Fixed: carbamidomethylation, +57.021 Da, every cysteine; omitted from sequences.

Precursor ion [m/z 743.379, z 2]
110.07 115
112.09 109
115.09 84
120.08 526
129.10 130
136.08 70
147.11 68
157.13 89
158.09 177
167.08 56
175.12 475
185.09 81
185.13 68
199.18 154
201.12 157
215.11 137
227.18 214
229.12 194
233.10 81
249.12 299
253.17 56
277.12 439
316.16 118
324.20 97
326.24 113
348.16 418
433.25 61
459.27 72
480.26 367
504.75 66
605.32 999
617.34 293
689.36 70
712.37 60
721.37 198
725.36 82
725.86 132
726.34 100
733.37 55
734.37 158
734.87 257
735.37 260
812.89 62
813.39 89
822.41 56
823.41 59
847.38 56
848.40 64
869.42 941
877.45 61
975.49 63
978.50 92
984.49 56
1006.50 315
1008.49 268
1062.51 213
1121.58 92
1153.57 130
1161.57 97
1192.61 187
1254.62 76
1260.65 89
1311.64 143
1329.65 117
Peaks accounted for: immonium R-NH3 112.09 | immonium F 120.08 | immonium Y 136.08 | AI-CO internal 157.13 | y1-NH3 158.09 | y1 175.12 | AI internal 185.13 | y2-NH3 215.11 | a2 249.12 | b2 277.12 | y3-NH3 316.16 | b3 348.16 | y4 480.26 | y8-NH3++ 504.75 | y10++ 605.32 | b5 617.34 | p-H2O++ 734.37 | p-NH3++ 734.87 | p-NH3++ isotope 735.37 | y7 869.42 | b7 877.45 | a8 978.50 | b8 1006.50 | y8-NH3 1008.49 | y9-NH3 1121.58 | b9 1153.57 | y10-NH3 1192.61 | b10 1254.62 | b11 1311.64
Sequence: FEAIRPYEFTGR
Match confidence: firm, 99%
Modified residues: none | Chemical formula: C69H100N18O19 | Share of listed intensity explained: 69% | Cleavages seen: 8 of 11 | Protein match: Sulfite reductase [NADPH] hemoprotein beta-component (cysI, Q7N8L5) | Protein's organism: Photorhabdus laumondii | Observed mass: 1484.743 Da | Order not shown by the fragments: F1-E2, I4-R5, P6-Y7

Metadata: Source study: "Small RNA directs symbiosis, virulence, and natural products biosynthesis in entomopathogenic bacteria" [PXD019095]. Origin (species): Photorhabdus laumondii. Protein cleavage by trypsin. Note that the instrument was Q Exactive.